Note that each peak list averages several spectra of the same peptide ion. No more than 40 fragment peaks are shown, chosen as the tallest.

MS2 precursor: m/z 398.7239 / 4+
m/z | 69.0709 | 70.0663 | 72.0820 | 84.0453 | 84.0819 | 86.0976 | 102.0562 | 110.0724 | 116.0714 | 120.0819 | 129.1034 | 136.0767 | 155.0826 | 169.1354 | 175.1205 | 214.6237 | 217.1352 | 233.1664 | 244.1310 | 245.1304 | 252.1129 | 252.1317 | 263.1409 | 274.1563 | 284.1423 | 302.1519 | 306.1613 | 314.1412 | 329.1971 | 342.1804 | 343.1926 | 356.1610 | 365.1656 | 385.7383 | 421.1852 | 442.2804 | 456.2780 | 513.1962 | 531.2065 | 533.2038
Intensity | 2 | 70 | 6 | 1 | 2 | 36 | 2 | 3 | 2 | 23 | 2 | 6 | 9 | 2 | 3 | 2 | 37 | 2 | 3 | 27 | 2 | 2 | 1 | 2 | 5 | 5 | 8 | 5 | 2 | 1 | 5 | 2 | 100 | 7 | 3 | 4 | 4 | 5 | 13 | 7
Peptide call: RRDLGSLIFIDMR (99%)
Modifications: none | Formula: C69H118N22O19S | Monoisotopic mass: 1590.8664 Da | Share of listed intensity explained: 19% | Bonds covered: 6 of 12 | Protein: Aspartate--tRNA ligase (aspS, P21889) | Position in protein: 27-39 | Taxon: Escherichia coli | Stretches of unproven order: R1-D3, L4-S6, F9-I10
Labelled peaks: {"86.0976": "immonium L/I", "120.0819": "immonium F", "175.1205": "y1", "214.6237": "b3++", "306.1613": "y2", "343.1926": "b6++", "421.1852": "y3", "456.2780": "b8++"}

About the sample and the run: This sample is of Escherichia coli origin. The method of fragmentation was HCD.